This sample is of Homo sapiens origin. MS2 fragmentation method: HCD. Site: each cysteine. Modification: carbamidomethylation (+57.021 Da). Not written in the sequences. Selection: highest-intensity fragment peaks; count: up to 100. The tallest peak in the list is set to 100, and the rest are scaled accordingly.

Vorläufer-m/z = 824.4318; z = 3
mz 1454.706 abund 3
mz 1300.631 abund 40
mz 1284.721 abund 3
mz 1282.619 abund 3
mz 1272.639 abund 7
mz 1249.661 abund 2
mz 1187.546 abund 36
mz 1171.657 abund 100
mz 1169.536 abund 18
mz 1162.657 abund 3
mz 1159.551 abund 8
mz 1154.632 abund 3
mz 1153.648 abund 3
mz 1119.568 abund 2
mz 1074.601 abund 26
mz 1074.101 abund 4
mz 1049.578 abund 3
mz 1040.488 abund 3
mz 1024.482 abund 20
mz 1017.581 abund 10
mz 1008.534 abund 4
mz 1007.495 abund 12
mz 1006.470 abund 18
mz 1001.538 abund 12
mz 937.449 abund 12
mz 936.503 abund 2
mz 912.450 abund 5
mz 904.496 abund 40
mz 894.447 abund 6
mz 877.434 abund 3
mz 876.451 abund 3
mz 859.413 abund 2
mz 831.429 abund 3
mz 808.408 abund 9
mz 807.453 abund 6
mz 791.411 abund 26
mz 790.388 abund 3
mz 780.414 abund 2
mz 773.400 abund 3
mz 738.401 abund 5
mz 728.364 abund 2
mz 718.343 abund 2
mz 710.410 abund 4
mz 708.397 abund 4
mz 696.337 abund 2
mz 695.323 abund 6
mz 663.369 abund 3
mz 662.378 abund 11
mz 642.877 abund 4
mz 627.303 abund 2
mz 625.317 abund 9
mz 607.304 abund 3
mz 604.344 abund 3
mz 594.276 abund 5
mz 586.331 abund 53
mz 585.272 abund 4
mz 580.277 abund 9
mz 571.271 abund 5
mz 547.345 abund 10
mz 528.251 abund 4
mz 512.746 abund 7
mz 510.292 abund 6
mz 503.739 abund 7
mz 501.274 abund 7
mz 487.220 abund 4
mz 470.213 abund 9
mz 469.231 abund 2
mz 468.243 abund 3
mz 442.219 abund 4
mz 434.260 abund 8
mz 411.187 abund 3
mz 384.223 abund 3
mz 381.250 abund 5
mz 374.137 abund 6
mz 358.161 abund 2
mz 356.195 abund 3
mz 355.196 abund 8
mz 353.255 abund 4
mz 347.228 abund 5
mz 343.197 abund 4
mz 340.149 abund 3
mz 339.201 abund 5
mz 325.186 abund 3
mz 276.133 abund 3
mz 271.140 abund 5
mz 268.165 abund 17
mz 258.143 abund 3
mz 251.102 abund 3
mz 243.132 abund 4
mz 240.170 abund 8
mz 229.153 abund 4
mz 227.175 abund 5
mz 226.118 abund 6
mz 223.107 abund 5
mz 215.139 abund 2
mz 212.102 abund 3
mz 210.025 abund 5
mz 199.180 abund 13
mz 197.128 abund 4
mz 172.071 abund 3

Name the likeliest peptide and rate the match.
FQGHPQLESYLPGILEDISSIK (99%)

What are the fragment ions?
199.180 (internal IL-CO); 215.139 (internal LE-CO); 223.107 (internal SY-CO); 226.118 (internal PQ); 227.175 (internal IL); 243.132 (internal LE); 251.102 (internal SY); 268.165 (internal LPG); 276.133 (b2); 339.201 (internal PQL); 340.149 (internal LED-H2O); 347.228 (y3); 358.161 (internal LED); 381.250 (internal LPGI); 434.260 (y4); 442.219 (a4); 468.243 (internal PQLE); 469.231 (b8 2+); 470.213 (b4); 503.739 (b9-H2O 2+); 510.292 (internal PGILE); 512.746 (b9 2+); 547.345 (y5); 585.272 (b10-H2O 2+); 586.331 (y11 2+); 594.276 (b10 2+); 625.317 (internal PGILED); 642.877 (y12 2+); 695.323 (b6); 718.343 (internal PQLESY); 773.400 (y7-H2O); 780.414 (a7); 791.411 (y7); 808.408 (b7); 904.496 (y8); 937.449 (b8); 1001.538 (y18 2+); 1006.470 (b9-H2O); 1017.581 (y9); 1024.482 (b9); 1074.601 (y10); 1153.648 (y11-H2O); 1154.632 (y11-NH3); 1159.551 (a10); 1169.536 (b10-H2O); 1171.657 (y11); 1187.546 (b10); 1272.639 (a11); 1282.619 (b11-H2O); 1300.631 (b11); 1454.706 (b13)

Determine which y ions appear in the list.
y3, y4, y5, y7, y8, y9, y10, y11, y12 and y18.